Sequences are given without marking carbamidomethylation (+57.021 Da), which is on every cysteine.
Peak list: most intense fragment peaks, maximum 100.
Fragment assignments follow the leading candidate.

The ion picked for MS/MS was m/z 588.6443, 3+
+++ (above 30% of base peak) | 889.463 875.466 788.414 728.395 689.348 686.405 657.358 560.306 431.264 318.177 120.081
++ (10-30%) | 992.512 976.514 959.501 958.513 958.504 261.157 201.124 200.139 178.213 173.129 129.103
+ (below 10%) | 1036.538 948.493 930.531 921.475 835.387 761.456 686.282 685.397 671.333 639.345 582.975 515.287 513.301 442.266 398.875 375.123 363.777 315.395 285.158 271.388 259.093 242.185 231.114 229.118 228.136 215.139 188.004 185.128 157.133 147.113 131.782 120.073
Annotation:
  147.113 y1
  261.157 y2
  318.177 y3
  431.264 y4
  560.306 y5
  689.348 y6
  788.414 y7
  889.463 y8
  1036.538 y9
  242.185 b2
  442.266 b4
  513.301 b5
  657.358 b7
  728.395 b8
  875.466 b9
  976.514 b10
  129.103 y1-H2O
  671.333 y6-H2O
  639.345 b7-H2O
  958.504 b10-H2O
  582.975 precursor-NH3 3+
  173.129 internal TV-CO
  201.124 internal TV
  229.118 internal VE
  259.093 internal EE
  285.158 internal IGN
  120.081 imm. F
Matches:
  KLEAASGAFTVEEIGNK (confidence 99%)
Calculated mass: 1762.9101 Da
Mass error: +0.5 ppm
Share of listed intensity explained: 77%
Backbone bonds with an ion: 13 of 16
Protein's organism: Trichoplusia ni
Residues whose order the peaks leave open: K1-L2, E3-A4, S6-G7

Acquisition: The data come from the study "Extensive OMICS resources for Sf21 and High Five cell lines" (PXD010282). Species in the dataset: Spodoptera frugiperda and Trichoplusia ni. Experimental condition: strain: High Five; material: cells; extract: tryptic peptides, high pH reversed-phase prefractionated; method: MaxQuant Andromeda peak list, HCD FTMS. Enzyme: trypsin. Note that fragments of known charge are reported as if singly charged.